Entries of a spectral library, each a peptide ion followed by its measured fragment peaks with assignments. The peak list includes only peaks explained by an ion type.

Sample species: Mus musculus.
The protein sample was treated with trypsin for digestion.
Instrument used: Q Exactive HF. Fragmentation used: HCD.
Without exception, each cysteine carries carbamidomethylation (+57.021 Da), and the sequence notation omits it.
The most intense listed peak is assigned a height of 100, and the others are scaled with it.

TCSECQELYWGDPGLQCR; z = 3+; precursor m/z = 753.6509
133.043:5 <Imm-C(cam)>
136.076:44 <Imm-Y>
159.092:46 <Imm-W>
175.119:12 <y1>
213.087:12 <DP internal>
258.108:4 <QE internal>
262.086:5 <b2>
289.097:5 <CQ internal>
335.150:5 <y2>
350.150:5 <YW internal>
377.112:6 <CSE internal>
418.139:7 <ECQ internal>
463.208:7 <y3>
576.293:5 <y4>
633.316:9 <y5>
713.339:5 <y6-NH3>
730.368:100 <y6>
895.294:6 <b7>
902.416:12 <y8>
1088.493:7 <y9>
Estimated probability: 99%

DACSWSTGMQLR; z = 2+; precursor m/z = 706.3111
133.043:78 <Imm-C(cam)>
158.093:12 <y1-NH3>
159.077:39 <a2>
159.092:14 <Imm-W>
175.119:66 <y1>
187.072:36 <b2>
248.071:14 <CS internal>
274.120:9 <SW internal>
288.203:10 <y2>
347.103:16 <b3>
416.263:12 <y3>
604.325:39 <y5>
792.405:100 <y7>
978.484:47 <y8>
1065.517:44 <y9>
Estimated probability: 99%

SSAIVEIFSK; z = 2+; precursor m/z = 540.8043
120.081:100 <Imm-F>
129.102:67 <y1-H2O>
130.087:26 <y1-NH3>
147.077:27 <a2>
147.113:45 <y1>
157.061:64 <b2-H2O>
157.134:41 <AI-CO internal>
175.072:18 <b2>
185.129:13 <AI internal>
185.165:11 <IV-CO internal>
201.124:24 <VE-CO internal>
213.160:13 <IV internal>
215.139:11 <EI-CO internal>
216.135:13 <y2-H2O>
228.098:85 <b3-H2O>
229.119:37 <VE internal>
234.145:48 <y2>
235.108:12 <FS internal>
243.134:12 <EI internal>
246.108:27 <b3>
342.203:33 <IVE internal>
381.214:53 <y3>
413.239:12 <AIVE internal>
488.284:11 <y9-H2O²⁺>
494.298:31 <y4>
623.343:27 <y5>
722.409:44 <y6>
835.494:15 <y7>
Estimated probability: 99%

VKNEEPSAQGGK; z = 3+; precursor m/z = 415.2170
129.103:100 <y1-H2O>
130.087:13 <y1-NH3>
147.113:19 <y1>
204.135:8 <y2>
261.156:24 <y3>
371.204:8 <y4-H2O>
372.188:17 <y4-NH3>
373.135:7 <NEE internal>
389.215:7 <y4>
460.253:17 <y5>
547.285:28 <y6>
644.336:18 <y7>
Estimated probability: 99%